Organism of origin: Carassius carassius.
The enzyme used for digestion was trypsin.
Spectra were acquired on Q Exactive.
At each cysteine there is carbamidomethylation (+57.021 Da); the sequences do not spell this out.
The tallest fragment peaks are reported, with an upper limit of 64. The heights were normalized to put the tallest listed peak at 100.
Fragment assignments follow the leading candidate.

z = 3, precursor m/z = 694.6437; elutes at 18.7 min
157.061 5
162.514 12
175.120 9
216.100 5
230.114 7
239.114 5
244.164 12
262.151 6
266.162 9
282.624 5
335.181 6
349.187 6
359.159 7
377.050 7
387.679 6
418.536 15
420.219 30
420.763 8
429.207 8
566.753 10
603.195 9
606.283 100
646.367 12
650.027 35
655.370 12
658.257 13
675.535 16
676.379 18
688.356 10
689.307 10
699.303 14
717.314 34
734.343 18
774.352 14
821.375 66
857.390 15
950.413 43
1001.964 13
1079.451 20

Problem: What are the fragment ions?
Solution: 175.120 y1 | 216.100 internal SQ | 230.114 internal TQ | 262.151 y2 | 266.162 b2 | 335.181 b3-H3PO4 | 349.187 y3 | 359.159 y7-NH3^2 | 387.679 b6^2 | 420.219 y4 | 429.207 b7-H2O^2 | 566.753 b9^2 | 606.283 y6 | 658.257 b5-NH3 | 676.379 b6-H3PO4 | 717.314 y7-NH3 | 734.343 y7 | 774.352 b6 | 821.375 y8 | 857.390 b7-H2O | 950.413 y9 | 1079.451 y10

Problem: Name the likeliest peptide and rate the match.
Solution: KHS(+79.97)LEVTQEESQGEASSR
Confidence: very high

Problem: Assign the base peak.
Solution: The ion observed at m/z 606.283 is y6. It represents the last 6 residues (GEASSR), charge 1+.

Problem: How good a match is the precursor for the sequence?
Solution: +1.4 ppm, based on a calculated m/z of 694.6427.